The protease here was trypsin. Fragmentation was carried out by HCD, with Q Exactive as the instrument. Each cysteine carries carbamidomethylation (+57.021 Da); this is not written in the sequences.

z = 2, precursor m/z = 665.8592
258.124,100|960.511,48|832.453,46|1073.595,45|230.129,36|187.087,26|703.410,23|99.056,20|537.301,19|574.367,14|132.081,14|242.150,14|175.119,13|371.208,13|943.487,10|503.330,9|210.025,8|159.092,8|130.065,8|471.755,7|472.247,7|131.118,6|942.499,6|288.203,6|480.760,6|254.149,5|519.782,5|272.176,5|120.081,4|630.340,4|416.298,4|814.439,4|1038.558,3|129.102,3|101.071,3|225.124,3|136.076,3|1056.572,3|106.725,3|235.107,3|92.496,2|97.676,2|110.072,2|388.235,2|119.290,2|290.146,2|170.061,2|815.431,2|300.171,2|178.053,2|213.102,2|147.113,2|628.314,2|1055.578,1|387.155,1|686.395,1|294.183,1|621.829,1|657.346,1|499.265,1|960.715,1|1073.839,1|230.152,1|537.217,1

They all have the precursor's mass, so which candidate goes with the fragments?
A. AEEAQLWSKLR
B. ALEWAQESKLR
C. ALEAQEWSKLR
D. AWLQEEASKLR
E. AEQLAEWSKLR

AWLQEEASKLR, option D.

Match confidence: 99%
Ion assignments:
101.071: imm(Q)
159.092: imm(W)
175.119: y1
230.129: a2
242.150: LQ internal
258.124: b2
272.176: WL-CO internal
288.203: y2
300.171: WL internal
371.208: b3
416.298: y3
471.755: y8-H2O 2+
472.247: y8-NH3 2+
480.760: y8 2+
499.265: b4
503.330: y4
537.301: y9 2+
574.367: y5
621.829: y10-NH3 2+
628.314: b5
630.340: y10 2+
657.346: prec-NH3 2+
703.410: y6
814.439: y7-H2O
815.431: y7-NH3
832.453: y7
942.499: y8-H2O
943.487: y8-NH3
960.511: y8
1055.578: y9-H2O
1056.572: y9-NH3
1073.595: y9